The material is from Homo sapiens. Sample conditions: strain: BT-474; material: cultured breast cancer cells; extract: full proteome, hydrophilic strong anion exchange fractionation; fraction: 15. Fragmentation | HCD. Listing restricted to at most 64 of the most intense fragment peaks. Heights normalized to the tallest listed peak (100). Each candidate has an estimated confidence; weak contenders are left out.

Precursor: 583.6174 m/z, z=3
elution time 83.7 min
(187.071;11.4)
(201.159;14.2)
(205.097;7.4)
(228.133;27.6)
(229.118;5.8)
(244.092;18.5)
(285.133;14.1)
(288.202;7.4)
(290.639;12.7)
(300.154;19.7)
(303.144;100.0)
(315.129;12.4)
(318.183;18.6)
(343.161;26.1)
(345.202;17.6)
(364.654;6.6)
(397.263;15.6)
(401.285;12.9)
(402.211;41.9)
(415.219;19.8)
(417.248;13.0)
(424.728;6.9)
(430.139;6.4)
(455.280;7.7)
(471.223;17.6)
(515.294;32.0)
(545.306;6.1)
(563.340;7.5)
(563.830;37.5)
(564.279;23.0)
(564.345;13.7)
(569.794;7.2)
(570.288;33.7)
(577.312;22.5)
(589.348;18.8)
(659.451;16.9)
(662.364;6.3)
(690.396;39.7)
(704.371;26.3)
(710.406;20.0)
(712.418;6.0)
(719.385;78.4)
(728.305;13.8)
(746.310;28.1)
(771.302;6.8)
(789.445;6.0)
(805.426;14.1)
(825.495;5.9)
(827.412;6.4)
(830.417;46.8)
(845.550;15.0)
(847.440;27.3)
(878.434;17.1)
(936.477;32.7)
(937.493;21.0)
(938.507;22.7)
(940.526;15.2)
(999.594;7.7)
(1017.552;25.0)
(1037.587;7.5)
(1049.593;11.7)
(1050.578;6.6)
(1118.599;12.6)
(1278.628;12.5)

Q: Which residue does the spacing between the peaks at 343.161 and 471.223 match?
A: Observed 128.062, residue mass 128.059, matched to glutamine (Q).

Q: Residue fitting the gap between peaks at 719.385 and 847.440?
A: The gap amounts to 128.055; the matching residue is glutamine (Q) at residue mass 128.059.

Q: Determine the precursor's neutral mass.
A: 1747.830 Da, obtained as 3 × (m/z − 1.00728).

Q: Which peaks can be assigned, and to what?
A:
- 228.133: b2
- 285.133: y2-H2O
- 303.144: y2
- 315.129: int. ADQ
- 318.183: int. GFL
- 343.161: b3
- 402.211: y3
- 417.248: int. GFLV
- 471.223: b4
- 515.294: y4
- 662.364: y5
- 719.385: y6
- 771.302: b7-H2O
- 830.417: y7-NH3
- 847.440: y7
- 1017.552: y9
- 1118.599: y10
- 1278.628: y11

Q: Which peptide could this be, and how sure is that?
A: (carb)-LADQC(cam)TGLQGFLVFH, near certain, 99%

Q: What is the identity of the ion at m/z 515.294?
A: mz=515.294; ion=y4; description=the last 4 residues (LVFH), charge 1+

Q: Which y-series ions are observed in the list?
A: y2, y3, y4, y5, y6, y7, y9, y10 and y11.

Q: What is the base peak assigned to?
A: The peak at m/z 303.144 is the ion y2, which here means the last 2 residues (FH), charge 1+.

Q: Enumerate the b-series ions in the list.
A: b2, b3 and b4.